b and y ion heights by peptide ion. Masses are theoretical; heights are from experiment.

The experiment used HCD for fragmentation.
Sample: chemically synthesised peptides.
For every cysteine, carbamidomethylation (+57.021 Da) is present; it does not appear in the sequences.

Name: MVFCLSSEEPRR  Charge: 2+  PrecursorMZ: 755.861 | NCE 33
(175.119,7270) y1 / (231.116,8183) b2 / (378.185,2727) b3 / (428.273,9091) y3 / (538.215,1817) b4 / (557.315,2727) y4 / (567.272,2727) y9 2+ / (640.806,9999) y10 2+
(690.340,2727) y11 2+ / (738.331,1817) b6 / (773.390,1817) y6 / (860.422,3635) y7 / (973.506,1817) y8 / (1133.537,1817) y9 / (1280.605,1817) y10 / (1336.602,1817) b11

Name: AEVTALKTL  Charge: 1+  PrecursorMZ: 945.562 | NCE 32
(201.087,3410) b2 / (300.155,3293) b3 / (361.245,5527) y3 / (401.203,3059) b4 / (472.240,9999) b5 / (474.329,2470) y4 / (585.324,3764) b6 / (814.467,6118) b8

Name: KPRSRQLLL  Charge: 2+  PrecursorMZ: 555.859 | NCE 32
(132.102,2199) y1 / (226.155,1300) b2 / (245.186,2500) y2 / (313.198,2700) b5 2+ / (377.228,2500) b6 2+ / (433.770,5200) b7 2+ / (443.285,2800) y7 2+ / (490.312,6201) b8 2+
(491.811,9999) y8 2+ / (625.389,1300) b5 / (729.462,3798) y6

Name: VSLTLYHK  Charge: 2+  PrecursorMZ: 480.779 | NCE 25
(147.113,1000) y1 / (187.108,4799) b2 / (284.172,1600) y2 / (300.192,300) b3 / (331.187,300) y5 2+ / (387.729,4699) y6 2+ / (401.239,700) b4 / (431.245,6000) y7 2+
(447.235,2199) y3 / (514.324,200) b5 / (560.319,3000) y4 / (661.367,8900) y5 / (774.451,9198) y6 / (814.446,600) b7 / (861.483,9999) y7

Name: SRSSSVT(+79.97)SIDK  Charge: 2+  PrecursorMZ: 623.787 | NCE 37
(147.113,6298) y1 / (262.140,9999) y2 / (375.224,1500) y3 / (418.204,400) b4 / (462.256,1100) y4 / (505.237,1700) b5 / (604.305,1899) b6

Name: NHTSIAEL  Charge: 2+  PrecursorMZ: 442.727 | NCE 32
(132.102,9999) y1 / (252.109,7597) b2 / (261.145,400) y2 / (353.157,3000) b3 / (440.189,4499) b4 / (553.273,3601) b5 / (624.310,6098) b6 / (753.353,2400) b7

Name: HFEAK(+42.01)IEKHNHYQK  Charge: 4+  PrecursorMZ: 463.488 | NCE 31
(147.113,3401) y1 / (275.171,1500) y2 / (285.135,9999) b2 / (288.150,1400) y4 2+ / (328.164,900) b5 2+ / (345.172,900) y5 2+ / (399.544,800) y9 3+ / (413.701,3100) y6 2+
(414.177,3200) b3 / (438.235,3601) y3 / (456.246,1000) y10 3+ / (471.906,500) b11 3+ / (477.749,3000) y7 2+ / (485.214,4599) b4 / (526.260,1899) b12 3+ / (542.270,5200) y8 2+
(568.946,900) b13 3+ / (571.962,1100) y13 3+ / (575.294,4099) y4 / (581.804,1600) b9 2+ / (598.812,5400) y9 2+ / (638.825,1800) b10 2+ / (655.320,7099) b5 / (683.865,1300) y10 2+
(689.337,2199) y5 / (707.355,1000) b11 2+ / (719.383,2400) y11 2+ / (768.404,1100) b6 / (783.905,500) y12 2+ / (788.886,300) b12 2+ / (826.395,3200) y6 / (954.490,800) y7

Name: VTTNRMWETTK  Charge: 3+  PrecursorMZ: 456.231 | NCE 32
(147.113,3100) y1 / (175.108,500) y3 2+ / (201.123,1400) b2 / (248.160,2800) y2 / (349.208,2199) y3 / (476.239,200) y7 2+ / (478.251,800) y4 / (533.261,900) y8 2+
(572.315,100) b5 / (583.785,6801) y9 2+ / (634.309,9999) y10 2+ / (664.330,700) y5 / (795.371,300) y6 / (1065.515,200) y8

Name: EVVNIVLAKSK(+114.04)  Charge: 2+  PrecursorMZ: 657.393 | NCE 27
(229.118,2600) b2 / (261.156,600) y1 / (328.187,1200) b3 / (348.188,1500) y2 / (442.230,2199) b4 / (476.283,2300) y3 / (493.803,200) y8 2+ / (527.319,900) b10 2+
(543.338,700) y9 2+ / (547.320,3798) y4 / (555.314,2600) b5 / (654.382,1100) b6 / (660.404,6401) y5 / (759.472,9999) y6 / (767.466,300) b7 / (838.503,300) b8
(872.556,1999) y7 / (986.599,3601) y8 / (1053.630,200) b10 / (1085.668,1500) y9

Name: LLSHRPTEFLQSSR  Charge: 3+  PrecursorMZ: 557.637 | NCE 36
(175.119,1100) y1 / (227.175,800) b2 / (262.151,100) y2 / (349.183,700) y3 / (477.242,1700) y4 / (541.293,300) b9 2+ / (590.326,1100) y5 / (610.823,900) y10 2+
(679.352,1899) y11 2+ / (722.868,9999) y12 2+ / (737.394,700) y6 / (779.410,3000) y13 2+ / (866.437,100) y7 / (934.510,400) b8 / (967.484,100) y8 / (1064.537,2400) y9
(1081.579,300) b9

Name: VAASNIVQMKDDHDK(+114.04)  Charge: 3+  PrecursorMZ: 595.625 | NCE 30
(131.081,200) y1 2+ / (171.113,4899) b2 / (242.150,600) b3 / (261.156,1200) y1 / (376.183,1100) y2 / (443.225,300) b5 / (513.242,1000) y3 / (615.283,1800) y9 2+
(628.269,1000) y4 / (671.825,800) y10 2+ / (728.846,1600) y11 2+ / (743.295,600) y5 / (772.362,4399) y12 2+ / (807.881,9999) y13 2+ / (843.399,6601) y14 2+ / (871.390,900) y6
(1002.431,1899) y7 / (1130.490,1600) y8 / (1229.558,2199) y9 / (1342.642,400) y10

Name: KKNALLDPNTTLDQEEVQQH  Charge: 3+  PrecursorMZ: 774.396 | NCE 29
(129.102,2500) b2 2+ / (156.077,8500) y1 / (257.197,500) b2 / (284.135,1800) y2 / (392.240,500) b7 2+ / (412.194,1999) y3 / (442.277,600) b4 / (497.788,1200) b9 2+
(506.720,600) y8 2+ / (511.262,1899) y4 / (548.311,1400) b10 2+ / (555.361,1600) b5 / (563.262,1800) y9 2+ / (598.835,1899) b11 2+ / (640.305,1700) y5 / (655.377,2500) b12 2+
(668.445,2500) b6 / (712.891,1200) b13 2+ / (769.348,4099) y6 / (769.858,1999) y13 2+ / (776.920,500) b14 2+ / (783.472,7997) b7 / (897.406,1700) y7 / (955.497,500) b17 2+
(994.568,900) b9 / (1012.433,9999) y8 / (1019.526,1200) b18 2+ / (1083.556,1300) b19 2+ / (1095.616,500) b10 / (1125.517,2900) y9 / (1196.663,600) b11 / (1226.565,1200) y10
(1309.747,500) b12 / (1327.612,400) y11

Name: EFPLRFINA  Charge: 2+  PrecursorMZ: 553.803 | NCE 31
(204.098,1999) y2 / (277.118,1300) b2 / (415.748,7001) y7 2+ / (489.282,300) y8 2+ / (620.352,800) y5 / (643.356,300) b5 / (733.436,1300) y6 / (790.425,500) b6
(830.488,9999) y7 / (903.509,700) b7

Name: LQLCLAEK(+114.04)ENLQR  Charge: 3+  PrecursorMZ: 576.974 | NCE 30
(175.119,5000) y1 / (242.150,9999) b2 / (303.178,1999) y2 / (355.234,1300) b3 / (416.262,2300) y3 / (451.246,1500) y6 2+ / (530.305,5200) y4 / (551.286,1500) y8 2+
(659.347,7099) y5 / (687.843,5200) y10 2+ / (744.385,7699) y11 2+ / (901.485,3601) y6 / (1030.528,3601) y7 / (1101.565,3899) y8 / (1214.649,2600) y9